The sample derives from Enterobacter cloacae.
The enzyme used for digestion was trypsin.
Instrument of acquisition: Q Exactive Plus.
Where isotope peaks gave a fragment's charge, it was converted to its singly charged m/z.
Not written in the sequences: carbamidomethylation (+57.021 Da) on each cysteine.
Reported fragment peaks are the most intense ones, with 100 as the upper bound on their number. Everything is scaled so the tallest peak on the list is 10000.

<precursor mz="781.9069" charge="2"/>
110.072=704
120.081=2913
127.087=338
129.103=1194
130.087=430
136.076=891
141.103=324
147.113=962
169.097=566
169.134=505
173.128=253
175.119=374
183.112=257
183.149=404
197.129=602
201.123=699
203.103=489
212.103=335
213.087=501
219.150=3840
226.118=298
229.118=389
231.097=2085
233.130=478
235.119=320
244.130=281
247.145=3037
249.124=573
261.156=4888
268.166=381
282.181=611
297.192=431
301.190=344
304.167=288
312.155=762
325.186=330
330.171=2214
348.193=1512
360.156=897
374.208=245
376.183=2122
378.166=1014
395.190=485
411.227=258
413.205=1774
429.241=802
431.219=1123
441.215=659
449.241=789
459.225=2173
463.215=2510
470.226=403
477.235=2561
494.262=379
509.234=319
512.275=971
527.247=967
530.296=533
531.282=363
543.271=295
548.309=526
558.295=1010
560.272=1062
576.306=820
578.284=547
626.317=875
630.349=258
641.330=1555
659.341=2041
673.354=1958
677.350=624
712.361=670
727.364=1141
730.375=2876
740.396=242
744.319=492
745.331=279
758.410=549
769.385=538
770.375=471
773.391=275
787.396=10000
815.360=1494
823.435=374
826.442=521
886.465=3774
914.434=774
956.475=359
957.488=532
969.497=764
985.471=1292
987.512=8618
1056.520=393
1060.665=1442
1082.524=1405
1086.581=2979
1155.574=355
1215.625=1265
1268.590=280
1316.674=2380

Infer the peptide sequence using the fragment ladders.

The precursor ion (m/z 781.9069, charge 2+) has a neutral mass of 1561.799 Da.

From the C-terminus, the y series, with water plus one proton (19.018) as its origin:
y1 147.113: +128.095 = K
y2 261.156: +114.043 = N
y3 376.183: +115.027 = perhaps D
y4 463.215: +87.032 = S
y6 673.354: +210.139 = a gap that may be L/I + P (this step gives no order)
y7 730.375: +57.021 = G
y8 787.396: +57.021 = G
y9 886.465: +99.069 = V
y11 1086.581: +200.116 = a gap that may be L/I + S, or T + V (this step gives no order)
y12 1215.625: +129.044 = E
y13 1316.674: +101.049 = T
Delta mass, final y ion to intact peptide (MH+): 246.13 = a gap that may be F + V (this step gives no order)

b fragments, read from the N-terminus, starting with one proton (1.007):
b2 247.145: +246.138 = a gap that may be F + V (this step gives no order)
b3 348.193: +101.048 = T
b4 477.235: +129.042 = E
b5 576.306: +99.071 = V
b6 677.350: +101.044 = T
b(n) 987.512: +310.162 = a gap, not read here

From b 987.512, y 673.354 and the neutral mass: 97.05 = P
From b 987.512, y 463.215 and the neutral mass: 113.09 = L/I

So far the sequence reads [246.138 Da]TEVTVGGPLS[115.027 Da]NK, with masses in place of the unread parts. I and L are not distinguished.

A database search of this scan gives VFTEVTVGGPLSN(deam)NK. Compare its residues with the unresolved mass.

246.138: VF, 246.137 by calculation
115.027: N(deam), 115.027 by calculation
Its calculated mass is 1561.799 Da, and the precursor gives 1561.799.

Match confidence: 95%
What each peak is: 120.081 [immonium F], 129.103 [y1-18], 130.087 [y1-17], 147.113 [y1], 173.128 [internal-VT-28], 183.112 [internal-VT-18], 201.123 [internal-VT], 203.103 [internal-TE-28], 212.103 [internal-GGP], 213.087 [internal-TE-18], 219.150 [a2], 229.118 [internal-EV], 231.097 [internal-TE], 244.130 [y2-17], 247.145 [b2], 249.124 [internal-FT], 261.156 [y2], 268.166 [internal-GPL], 325.186 [internal-GGPL], 348.193 [b3], 360.156 [internal-FTE-18], 376.183 [y3], 378.166 [internal-FTE], 413.205 [internal-PLSN(deam)], 449.241 [a4], 459.225 [b4-18], 463.215 [y4], 477.235 [b4], 494.262 [y10^2], 527.247 [internal-PLSN(deam)N], 548.309 [a5], 558.295 [b5-18], 576.306 [b5], 659.341 [b6-18], 673.354 [y6], 677.350 [b6], 712.361 [y7-18], 730.375 [y7], 758.410 [b7-18], 769.385 [y8-18], 770.375 [y8-17], 773.391 [p-17^2], 787.396 [y8], 886.465 [y9], 969.497 [b10-18], 987.512 [b10], 1086.581 [y11], 1215.625 [y12], 1316.674 [y13]